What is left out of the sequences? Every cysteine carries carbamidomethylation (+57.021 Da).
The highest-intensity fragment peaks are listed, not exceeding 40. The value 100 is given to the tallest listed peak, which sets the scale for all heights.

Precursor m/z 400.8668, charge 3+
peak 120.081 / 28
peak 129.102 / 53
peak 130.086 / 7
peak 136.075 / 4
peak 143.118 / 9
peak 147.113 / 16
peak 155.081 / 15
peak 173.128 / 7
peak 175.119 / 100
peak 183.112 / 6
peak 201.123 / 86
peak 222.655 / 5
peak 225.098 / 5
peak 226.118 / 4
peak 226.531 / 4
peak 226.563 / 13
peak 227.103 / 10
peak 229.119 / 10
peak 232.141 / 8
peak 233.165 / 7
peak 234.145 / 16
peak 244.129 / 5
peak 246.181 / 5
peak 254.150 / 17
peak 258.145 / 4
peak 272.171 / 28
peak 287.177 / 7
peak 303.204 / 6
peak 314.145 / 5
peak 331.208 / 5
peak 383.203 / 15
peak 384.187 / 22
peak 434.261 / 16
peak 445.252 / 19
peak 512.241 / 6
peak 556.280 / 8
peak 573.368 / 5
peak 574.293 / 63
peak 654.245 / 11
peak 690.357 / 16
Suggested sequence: GDHETGGLSLSK
Confidence in the match: 85%
Mods: none; Monoisotopic mass: 1199.5782 Da; Precursor mass error: +0.3 ppm; Share of listed intensity explained: 18%; Cleavages seen: 4 of 11; Species: Fervidobacterium pennivorans; Termini: one end was not made by the enzyme
Fragment assignments: y(1)-H2O (129.102) | y(1) (147.113) | y(2) (234.145) | y(4) (434.261) | b(7) (654.245) | y(1)-NH3 (130.086)

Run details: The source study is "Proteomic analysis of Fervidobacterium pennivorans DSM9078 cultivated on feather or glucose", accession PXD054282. Organism of origin: Fervidobacterium pennivorans DSM 9078. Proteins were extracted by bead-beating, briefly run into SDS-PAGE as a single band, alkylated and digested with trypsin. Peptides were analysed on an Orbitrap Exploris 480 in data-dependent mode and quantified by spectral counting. Experimental condition: strain: DSM 9078; genome: CP003260. The digestion used trypsin. Acquisition was done on Orbitrap Exploris 480.